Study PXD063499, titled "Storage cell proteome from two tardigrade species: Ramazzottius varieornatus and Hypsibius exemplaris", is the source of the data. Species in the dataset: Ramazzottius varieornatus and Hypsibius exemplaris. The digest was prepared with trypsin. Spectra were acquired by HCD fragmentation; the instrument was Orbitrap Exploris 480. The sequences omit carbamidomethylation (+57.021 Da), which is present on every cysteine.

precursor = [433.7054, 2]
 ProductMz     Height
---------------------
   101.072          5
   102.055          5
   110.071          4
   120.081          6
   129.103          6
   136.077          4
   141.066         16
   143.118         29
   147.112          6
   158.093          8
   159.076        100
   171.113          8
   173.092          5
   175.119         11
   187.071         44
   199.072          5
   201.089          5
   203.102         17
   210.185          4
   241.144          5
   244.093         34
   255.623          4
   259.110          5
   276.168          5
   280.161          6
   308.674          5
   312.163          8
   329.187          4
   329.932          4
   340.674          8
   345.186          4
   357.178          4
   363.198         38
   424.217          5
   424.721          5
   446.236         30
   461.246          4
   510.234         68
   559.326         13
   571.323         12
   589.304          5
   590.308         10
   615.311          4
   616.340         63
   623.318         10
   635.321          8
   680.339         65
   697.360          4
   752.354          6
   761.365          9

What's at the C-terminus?
It is arginine (R).

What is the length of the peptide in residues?
Residue count: 8.

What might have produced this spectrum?
DAGLM[+15.9949]STR (prob. 0.99)

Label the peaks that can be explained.
143.118,internal-GL-CO
158.093,y1-NH3+
159.076,a2+
171.113,internal-GL
175.119,y1+
187.071,b2+
244.093,b3+
255.623,y4++
276.168,y2+
308.674,y6-CH4SO++
312.163,y5++
340.674,y6++
345.186,y3-H2O+
357.178,b4+
363.198,y3+
446.236,y4-CH4SO+
510.234,y4+
616.340,y6-CH4SO+
623.318,y5+
680.339,y6+

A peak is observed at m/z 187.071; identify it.
The peak at m/z 187.071 is the ion b2+, which here means the first 2 residues (DA), charge 1+.

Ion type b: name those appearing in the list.
b2, b3 and b4.